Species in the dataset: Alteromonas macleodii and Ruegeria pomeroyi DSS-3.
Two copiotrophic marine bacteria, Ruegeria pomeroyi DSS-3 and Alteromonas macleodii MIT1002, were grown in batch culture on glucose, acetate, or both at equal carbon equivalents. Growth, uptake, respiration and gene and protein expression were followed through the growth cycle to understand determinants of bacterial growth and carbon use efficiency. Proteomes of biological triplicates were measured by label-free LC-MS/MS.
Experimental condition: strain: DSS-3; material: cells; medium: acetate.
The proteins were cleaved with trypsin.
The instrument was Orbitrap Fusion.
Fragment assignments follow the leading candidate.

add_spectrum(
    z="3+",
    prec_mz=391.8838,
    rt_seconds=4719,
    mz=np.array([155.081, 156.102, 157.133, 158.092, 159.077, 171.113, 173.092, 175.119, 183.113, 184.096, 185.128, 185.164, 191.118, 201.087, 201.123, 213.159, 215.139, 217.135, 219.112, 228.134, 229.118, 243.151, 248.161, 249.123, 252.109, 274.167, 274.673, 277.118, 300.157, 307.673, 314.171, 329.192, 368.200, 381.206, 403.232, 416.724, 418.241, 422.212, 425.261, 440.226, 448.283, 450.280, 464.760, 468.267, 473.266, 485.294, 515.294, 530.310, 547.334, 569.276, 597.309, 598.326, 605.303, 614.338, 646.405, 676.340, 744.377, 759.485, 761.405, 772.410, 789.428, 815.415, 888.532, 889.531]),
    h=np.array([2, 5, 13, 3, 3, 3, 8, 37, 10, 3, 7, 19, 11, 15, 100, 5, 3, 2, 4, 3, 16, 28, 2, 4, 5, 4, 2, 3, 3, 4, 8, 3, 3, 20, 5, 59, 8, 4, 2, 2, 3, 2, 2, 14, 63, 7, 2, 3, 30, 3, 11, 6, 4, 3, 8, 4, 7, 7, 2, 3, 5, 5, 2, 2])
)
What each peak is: y1 +R (175.119) | y4 +GPR (485.294) | y4²⁺ (243.151) | y5 +E (614.338) | y5²⁺ (307.673) | y6 +F (761.405) | y6²⁺ (381.206) | y7²⁺ +A (416.724) | y8²⁺ +L (473.266) | b2 +DL (229.118) | y1-NH3 (158.092) | y4-NH3 (468.267) | y5-NH3 (597.309) | y6-NH3 (744.377) | y7-NH3 (815.415) | a2 (201.123) | GP internal (155.081) | LA-CO internal (157.133) | LA internal (185.128) | AF-CO internal (191.118) | AF internal (219.112) | FE-CO internal (249.123) | FE internal (277.118) | EGPR internal (440.226)
First choice: DLLAFEGPRR
ID confidence: very high
Theoretical neutral mass: 1172.6302 Da
Mass error: -0.5 ppm
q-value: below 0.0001
Organism: Ruegeria pomeroyi
Observed mass: 1172.630 Da